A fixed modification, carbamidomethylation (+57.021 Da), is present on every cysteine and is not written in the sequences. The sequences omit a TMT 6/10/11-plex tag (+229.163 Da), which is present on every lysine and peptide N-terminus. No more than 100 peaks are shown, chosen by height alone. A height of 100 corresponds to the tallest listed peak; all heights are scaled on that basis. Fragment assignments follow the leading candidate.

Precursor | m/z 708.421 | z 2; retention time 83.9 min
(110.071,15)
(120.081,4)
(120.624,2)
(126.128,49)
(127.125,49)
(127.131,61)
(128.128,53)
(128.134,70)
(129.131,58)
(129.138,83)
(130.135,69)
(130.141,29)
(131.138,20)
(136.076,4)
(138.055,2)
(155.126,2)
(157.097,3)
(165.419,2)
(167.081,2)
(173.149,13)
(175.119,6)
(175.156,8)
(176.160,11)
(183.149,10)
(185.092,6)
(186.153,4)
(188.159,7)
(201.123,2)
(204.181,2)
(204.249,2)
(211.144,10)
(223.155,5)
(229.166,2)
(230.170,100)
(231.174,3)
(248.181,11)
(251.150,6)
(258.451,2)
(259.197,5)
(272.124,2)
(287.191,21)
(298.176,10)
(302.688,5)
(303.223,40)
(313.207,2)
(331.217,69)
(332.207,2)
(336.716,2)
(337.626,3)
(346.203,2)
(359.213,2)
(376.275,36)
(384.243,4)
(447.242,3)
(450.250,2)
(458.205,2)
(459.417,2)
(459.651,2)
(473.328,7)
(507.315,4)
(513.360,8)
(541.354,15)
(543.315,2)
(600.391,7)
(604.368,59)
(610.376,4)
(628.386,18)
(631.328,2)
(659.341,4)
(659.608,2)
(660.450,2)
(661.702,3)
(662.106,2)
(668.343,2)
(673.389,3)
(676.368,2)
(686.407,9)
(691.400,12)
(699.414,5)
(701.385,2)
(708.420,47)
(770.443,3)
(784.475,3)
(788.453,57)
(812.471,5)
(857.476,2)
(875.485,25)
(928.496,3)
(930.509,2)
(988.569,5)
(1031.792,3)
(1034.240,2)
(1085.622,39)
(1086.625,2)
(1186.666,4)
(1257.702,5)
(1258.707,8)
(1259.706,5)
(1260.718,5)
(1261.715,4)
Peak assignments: 126.13 is reporter ion | 127.13 is reporter ion | 127.13 is reporter ion | 128.13 is reporter ion | 128.13 is reporter ion | 129.13 is reporter ion | 129.14 is reporter ion | 130.14 is reporter ion | 130.14 is reporter ion | 131.14 is reporter ion | 157.10 is SP-28 internal | 167.08 is SP-18 internal | 183.15 is PL-28 internal | 185.09 is SP internal | 201.12 is LS internal | 211.14 is PL internal | 230.17 is cleaved tag | 231.17 is cleaved tag iso1 | 272.12 is SPS internal | 298.18 is PLS internal | 303.22 is a1 | 331.22 is b1 | 346.20 is y4^2 | 376.28 is y1 | 507.32 is y2 | 513.36 is a3 | 541.35 is b3 | 543.32 is y8^2 | 600.39 is a4 | 604.37 is y3 | 610.38 is b4-18 | 628.39 is b4 | 673.39 is y4-18 | 691.40 is y4 | 699.41 is precursor-18^2 | 708.42 is precursor^2 | 770.44 is y5-18 | 784.48 is a6 | 788.45 is y5 | 812.47 is b6 | 857.48 is y6-18 | 875.49 is y6 | 988.57 is y7 | 1085.62 is y8 | 1086.63 is y8 iso1
Call: TPLSPSPMK
Estimated confidence: high
Also possible: none
PTMs: only the fixed ones | Monoisotopic mass: 1414.8260 Da | Intensity explained: 82% | Cleavages seen: 8 of 8 | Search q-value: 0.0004 | Protein match: Cytospin-A (Specc1l, Q2KN98) | Precursor neutral mass: 1414.827 Da | Residues the ladder does not order: none

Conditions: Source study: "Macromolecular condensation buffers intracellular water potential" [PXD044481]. The sample under study is from Mus musculus. Primary mouse lung fibroblasts were adapted for two weeks to different temperatures and medium osmolarities to study proteome and phosphoproteome adaptation to changes in water potential. Ten samples (five conditions in duplicate) were TMT-labelled, pooled and fractionated. Sample details: material: primary lung fibroblasts; tmt channels: control, hypoosmotic, hyperosmotic, low temperature, high temperature (duplicates) mixed in one run. Digestion enzyme: trypsin. Run on Q Exactive, fragmented with HCD.